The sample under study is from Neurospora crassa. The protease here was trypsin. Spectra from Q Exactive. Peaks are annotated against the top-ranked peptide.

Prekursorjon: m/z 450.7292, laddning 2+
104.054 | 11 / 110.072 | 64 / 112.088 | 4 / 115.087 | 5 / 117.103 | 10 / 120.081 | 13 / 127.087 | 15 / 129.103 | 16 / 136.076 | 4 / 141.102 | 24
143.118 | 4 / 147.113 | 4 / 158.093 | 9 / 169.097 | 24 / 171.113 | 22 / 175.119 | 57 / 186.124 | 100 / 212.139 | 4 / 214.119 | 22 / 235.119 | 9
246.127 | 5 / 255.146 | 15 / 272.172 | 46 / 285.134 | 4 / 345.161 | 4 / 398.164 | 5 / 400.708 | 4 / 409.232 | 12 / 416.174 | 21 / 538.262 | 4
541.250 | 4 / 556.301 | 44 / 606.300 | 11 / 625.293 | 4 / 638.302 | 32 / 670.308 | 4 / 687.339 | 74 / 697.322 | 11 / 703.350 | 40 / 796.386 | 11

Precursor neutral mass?
In daltons, 899.444, from (m/z − 1.00728) × 2.

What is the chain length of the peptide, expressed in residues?
Residues: 7.

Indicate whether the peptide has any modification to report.
None.

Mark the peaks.
- y1, 175.119
- y2, 272.172
- y3, 409.232
- y4, 556.301
- y5, 687.339
- b2, 214.119
- b3, 345.161
- y1-NH3, 158.093
- y2-NH3, 255.146
- y5-NH3, 670.308
- a2, 186.124
- int HP, 235.119
- int FH, 285.134
- int MFH, 416.174
- imm(M), 104.054
- imm(H), 110.072
- imm(R-NH3), 112.088
- imm(F), 120.081

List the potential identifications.
NVMFHPR - confident, 98%

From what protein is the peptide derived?
T-complex protein 1 subunit gamma (NCU01843, F5HG81), residues 400 to 406.

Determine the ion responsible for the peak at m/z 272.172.
Peak m/z 272.172 -> y2: the last 2 residues (PR), charge 1+.